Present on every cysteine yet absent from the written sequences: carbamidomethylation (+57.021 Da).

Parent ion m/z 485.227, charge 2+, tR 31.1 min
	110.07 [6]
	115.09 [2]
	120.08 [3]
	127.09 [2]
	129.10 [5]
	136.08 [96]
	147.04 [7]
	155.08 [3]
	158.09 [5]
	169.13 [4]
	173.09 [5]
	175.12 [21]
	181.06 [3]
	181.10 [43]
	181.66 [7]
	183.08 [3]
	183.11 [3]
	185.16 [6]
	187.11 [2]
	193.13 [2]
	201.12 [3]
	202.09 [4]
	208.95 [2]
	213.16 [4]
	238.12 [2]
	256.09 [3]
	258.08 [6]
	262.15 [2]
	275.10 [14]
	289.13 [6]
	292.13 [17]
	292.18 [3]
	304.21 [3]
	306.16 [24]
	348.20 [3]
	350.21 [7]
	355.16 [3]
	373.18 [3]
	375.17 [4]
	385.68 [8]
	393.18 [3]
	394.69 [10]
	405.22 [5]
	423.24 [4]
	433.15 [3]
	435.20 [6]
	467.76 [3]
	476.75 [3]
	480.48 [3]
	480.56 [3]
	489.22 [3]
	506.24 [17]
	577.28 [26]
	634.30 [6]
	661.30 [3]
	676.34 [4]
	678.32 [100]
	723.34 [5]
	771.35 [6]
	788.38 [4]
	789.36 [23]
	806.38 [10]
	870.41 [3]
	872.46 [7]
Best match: YQTAAEMR
Estimated confidence: confident
Modifications: none
Chemical formula: C40H64N12O14S
Calculated mass: 968.4386 Da
Explained intensity: 66%
Cleavages seen: 7 of 7
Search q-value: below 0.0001
From protein: Serine/threonine-protein kinase PknB (pknB, P9WI81)
Position in protein: 263-270
Neutral mass: 968.439 Da
Residues the ladder does not order: none
Ion assignments: 678.32 (y6); 136.08 (imm(Y)); 577.28 (y5); 306.16 (y2); 789.36 (y7-17); 175.12 (y1); 506.24 (y4); 292.13 (b2); 275.10 (b2-17); 806.38 (y7); 394.69 (y7-18^2); 435.20 (y3); 289.13 (y2-17); 158.09 (y1-17); 173.09 (int TA); 375.17 (b3-18); 788.38 (y7-18); 661.30 (y6-17); 393.18 (b3); 155.08 (int TA-18); 489.22 (y4-17)

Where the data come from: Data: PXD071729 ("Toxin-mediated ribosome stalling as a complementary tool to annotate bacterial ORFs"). Organism(s): Mycobacterium tuberculosis H37Rv. For digestion, trypsin was used. These spectra were measured on Orbitrap Eclipse.